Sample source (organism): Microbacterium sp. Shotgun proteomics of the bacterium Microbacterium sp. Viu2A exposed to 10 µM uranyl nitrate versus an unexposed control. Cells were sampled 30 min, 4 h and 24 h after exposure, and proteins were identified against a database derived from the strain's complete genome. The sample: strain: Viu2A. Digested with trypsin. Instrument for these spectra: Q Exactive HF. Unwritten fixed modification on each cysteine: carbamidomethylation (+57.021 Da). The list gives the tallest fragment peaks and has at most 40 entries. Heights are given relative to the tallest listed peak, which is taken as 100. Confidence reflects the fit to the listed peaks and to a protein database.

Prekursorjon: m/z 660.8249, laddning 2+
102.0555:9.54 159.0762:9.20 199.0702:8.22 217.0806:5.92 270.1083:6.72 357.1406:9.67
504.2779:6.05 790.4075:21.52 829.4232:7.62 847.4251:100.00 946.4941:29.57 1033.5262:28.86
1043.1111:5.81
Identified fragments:
102.06 → imm. E
159.08 → b2
199.07 → int. SE-H2O
217.08 → int. SE
270.11 → b3-H2O
357.14 → b4-H2O
504.28 → y4
790.41 → y7
829.42 → y8-H2O
847.43 → y8
946.49 → y9
1033.53 → y10
Likeliest peptide: ASESVGGTQTVER
Est. probability: 0.99
Modifications: none | Precursor error: +2.7 ppm | Bond coverage: 6 of 12 | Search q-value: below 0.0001 | Protein: IclR family transcriptional regulator (F6W70_14975, A0AAD3X1U8) | Location: 2-14